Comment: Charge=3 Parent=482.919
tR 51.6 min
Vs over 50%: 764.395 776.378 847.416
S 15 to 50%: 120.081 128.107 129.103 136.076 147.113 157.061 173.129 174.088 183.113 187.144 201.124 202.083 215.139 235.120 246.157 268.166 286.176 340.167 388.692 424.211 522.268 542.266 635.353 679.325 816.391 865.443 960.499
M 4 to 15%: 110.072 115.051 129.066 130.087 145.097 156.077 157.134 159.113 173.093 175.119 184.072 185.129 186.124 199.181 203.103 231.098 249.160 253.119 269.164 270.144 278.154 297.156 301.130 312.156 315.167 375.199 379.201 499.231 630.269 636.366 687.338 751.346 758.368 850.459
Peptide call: NSIATIAPHYTMK (99%)
Modifications: none
Theoretical neutral mass: 1445.7337 Da
Explained intensity: 59%
Backbone bonds with an ion: 10 of 12
Species: Segatella baroniae
Neutral mass: 1445.735 Da
Annotated peaks: {"imm. H": 110.072, "y1-H2O": 129.103, "y1-NH3": 130.087, "imm. Y": 136.076, "int. AT-CO": 145.097, "y1": 147.113, "int. IA-CO": 157.134, "int. AT": 173.093, "a2": 174.088, "b2-H2O": 184.072, "int. IA": 185.129, "int. TI-CO": 187.144, "b2": 202.083, "int. TI": 215.139, "int. PH": 235.120, "int. IAT-H2O": 268.166, "y2": 278.154, "int. IAT": 286.176, "b3-H2O": 297.156, "int. HY": 301.130, "b3": 315.167, "y5^2": 340.167, "y3": 379.201, "y6^2": 388.692, "y7^2": 424.211, "int. PHYT": 499.231, "y9-H2O^2": 522.268, "y4": 542.266, "int. PHYTM": 630.269, "y5": 679.325, "y6-H2O": 758.368, "y6": 776.378, "y7": 847.416, "y8": 960.499}
Apparently also in the isolation window: VTELFEAR (2+), giving y1 175.119, b2 201.124, y2 246.157, y3 375.199, y5 635.353, y6 764.395, y7 865.443

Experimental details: Source organism: Segatella baroniae B14. Sample conditions: strain: B14; material: cells; medium: M2-B. Proteolysis: trypsin. The peptide ions were fragmented by HCD; the mass spectrometer was Q Exactive HF.